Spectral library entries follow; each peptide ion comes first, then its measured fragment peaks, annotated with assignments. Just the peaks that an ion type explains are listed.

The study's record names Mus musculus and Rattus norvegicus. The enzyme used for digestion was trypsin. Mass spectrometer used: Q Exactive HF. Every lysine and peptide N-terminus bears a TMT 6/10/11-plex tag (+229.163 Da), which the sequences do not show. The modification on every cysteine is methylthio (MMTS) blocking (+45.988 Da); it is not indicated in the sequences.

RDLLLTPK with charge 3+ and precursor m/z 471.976
193.638|74 b1^2
230.169|999 whole tag
237.167|148 y2^2
251.151|542 b2^2
307.692|91 b3^2
364.233|95 b4^2
376.273|476 y1
420.776|160 b5^2
462.294|94 b6-H2O^2
465.972|86 parent-H2O^3
484.269|357 b2-NH3
501.297|86 b2
574.373|139 y3
597.353|131 b3-NH3
614.379|57 b3
699.466|67 a4
710.435|99 b4-NH3
727.462|66 b4
How sure: strong, 85%
Could also be: RDLILTPK, very weak, 15%

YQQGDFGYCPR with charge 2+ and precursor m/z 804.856
112.086|65 Imm-R-NH3
120.080|383 Imm-F
136.075|330 Imm-Y
158.091|72 y1-NH3
175.118|118 y1
230.169|999 whole tag
255.144|97 y2-NH3
272.169|130 y2
365.237|94 a1
393.230|83 b1
521.290|107 b2
649.346|131 b3
788.317|475 y6
821.391|230 b5
1216.487|103 y10
How sure: very strong, 99%